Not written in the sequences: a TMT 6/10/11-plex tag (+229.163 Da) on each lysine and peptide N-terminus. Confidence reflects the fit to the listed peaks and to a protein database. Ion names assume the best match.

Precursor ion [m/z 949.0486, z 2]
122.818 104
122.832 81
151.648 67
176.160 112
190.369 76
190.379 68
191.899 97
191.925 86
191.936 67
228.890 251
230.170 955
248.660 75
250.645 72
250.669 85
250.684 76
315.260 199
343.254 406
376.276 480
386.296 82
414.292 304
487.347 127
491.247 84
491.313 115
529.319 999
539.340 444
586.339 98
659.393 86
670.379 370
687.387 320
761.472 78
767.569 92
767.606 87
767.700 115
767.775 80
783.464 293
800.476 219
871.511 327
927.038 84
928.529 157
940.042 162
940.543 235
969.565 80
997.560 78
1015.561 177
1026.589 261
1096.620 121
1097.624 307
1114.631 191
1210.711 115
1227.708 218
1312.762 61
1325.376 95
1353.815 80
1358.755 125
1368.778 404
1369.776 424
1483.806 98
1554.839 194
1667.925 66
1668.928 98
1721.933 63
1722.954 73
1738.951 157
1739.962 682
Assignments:
- 376.276: y1
- 539.340: y2
- 670.379: y3
- 783.464: y4
- 969.565: y6
- 1026.589: y7
- 1097.624: y8
- 1210.711: y9
- 1368.778: y11
- 1483.806: y12
- 1554.839: y13
- 343.254: b1
- 414.292: b2
- 529.319: b3
- 586.339: b4
- 687.387: b5
- 800.476: b6
- 871.511: b7
- 928.529: b8
- 1015.561: b9
- 1114.631: b10
- 1227.708: b11
- 1358.755: b12
- 997.560: b9-H2O
- 1096.620: b10-H2O
- 315.260: a1
- 386.296: a2
- 659.393: a5
- 940.042: parent-H2O^2
- 940.543: parent-NH3^2
- 230.170: cleaved tag
- 1369.776: y11 M+1
Sequence: LADGTLAGSVLMYK
Confidence: 0.99
Modified residues: only the fixed ones
Molecular formula: C80[13C]8H147N17[15N]2O24S
Theoretical neutral mass: 1896.0796 Da
Precursor mass error: +1.6 ppm
Intensity explained: 72%
Backbone bonds with an ion: 13 of 13
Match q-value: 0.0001
Residues whose order the peaks leave open: none

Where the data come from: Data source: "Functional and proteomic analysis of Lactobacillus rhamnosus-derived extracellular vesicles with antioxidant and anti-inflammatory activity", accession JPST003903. organism=Lacticaseibacillus rhamnosus. The study compares the proteomes of naturally secreted extracellular vesicles (EVs) and artificially generated cell-derived vesicles (CDVs) from a water kefir isolate of Lactobacillus rhamnosus. The vesicle types were also compared in antioxidant and anti-inflammatory cell assays. Six samples were TMT 6-plex labelled and pooled into one LC-MS/MS run. The sample: strain: BS-Pro-8 (KCTC 15876BP); material: bacterial vesicles (extracellular vesicles and cell-derived vesicles, pooled); method: TMT 6-plex, nano-LC C18, Orbitrap Exploris 480; tmt channels: extracellular vesicles and cell-derived vesicles. The protease used was trypsin. Ions fragmented via HCD.